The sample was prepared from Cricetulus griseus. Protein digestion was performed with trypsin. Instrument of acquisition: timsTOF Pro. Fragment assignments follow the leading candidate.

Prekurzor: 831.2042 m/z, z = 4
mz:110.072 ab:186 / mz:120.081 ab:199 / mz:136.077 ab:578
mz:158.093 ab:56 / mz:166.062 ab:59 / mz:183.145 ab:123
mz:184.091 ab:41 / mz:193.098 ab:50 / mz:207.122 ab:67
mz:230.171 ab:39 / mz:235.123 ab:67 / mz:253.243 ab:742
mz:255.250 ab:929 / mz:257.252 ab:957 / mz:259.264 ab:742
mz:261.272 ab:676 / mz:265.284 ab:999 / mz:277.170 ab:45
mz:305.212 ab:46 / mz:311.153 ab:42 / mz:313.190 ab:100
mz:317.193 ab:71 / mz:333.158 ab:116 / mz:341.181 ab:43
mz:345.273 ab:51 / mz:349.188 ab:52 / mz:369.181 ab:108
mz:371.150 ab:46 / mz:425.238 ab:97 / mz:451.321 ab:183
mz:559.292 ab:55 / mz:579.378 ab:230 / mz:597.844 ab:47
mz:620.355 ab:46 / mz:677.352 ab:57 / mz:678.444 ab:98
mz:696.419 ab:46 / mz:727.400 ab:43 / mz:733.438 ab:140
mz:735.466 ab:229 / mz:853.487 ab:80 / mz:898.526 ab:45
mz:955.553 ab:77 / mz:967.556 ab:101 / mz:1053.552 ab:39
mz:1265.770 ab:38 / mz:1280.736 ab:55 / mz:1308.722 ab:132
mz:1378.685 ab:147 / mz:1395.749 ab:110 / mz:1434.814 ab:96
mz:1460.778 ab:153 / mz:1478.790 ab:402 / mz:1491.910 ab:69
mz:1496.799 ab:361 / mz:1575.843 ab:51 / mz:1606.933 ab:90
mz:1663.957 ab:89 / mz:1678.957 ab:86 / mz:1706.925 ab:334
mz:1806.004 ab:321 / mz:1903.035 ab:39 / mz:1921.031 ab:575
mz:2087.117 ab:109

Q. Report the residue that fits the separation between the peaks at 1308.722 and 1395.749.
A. The match is serine (S): gap 87.027, residue mass 87.032.

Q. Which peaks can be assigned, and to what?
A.
451.321: y1 +K[TMTpro]
579.378: y2 +Q
678.444: y3 +V
735.466: y4 +G
898.526: y5 +Y
955.553: y6 +G
620.355: b3 +[TMTpro]-IDS
733.438: b4 +I
967.556: b6 +PH
597.844: b8 2+ +LN
1308.722: b9 +N
1395.749: b10 +S
1496.799: b11 +T
1706.925: b13 +PL
1806.004: b14 +V
1921.031: b15 +D
1478.790: b11-H2O
1575.843: b12-H2O
1903.035: b15-H2O
2087.117: b17-H2O
425.238: internal-PLVD
110.072: imm H
136.077: imm Y
305.212: cleaved tag

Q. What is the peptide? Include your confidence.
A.
1. [TMTpro]-IDSIPHLNNSTPLVDPSVYGYGVQK[TMTpro]: confident

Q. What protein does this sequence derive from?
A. Far upstream element-binding protein 3 isoform X3 (Fubp3, A0A9J7G9H8), residues 33 to 57 (other genes whose proteins hold it: 1).

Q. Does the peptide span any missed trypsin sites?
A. Missed sites: 0.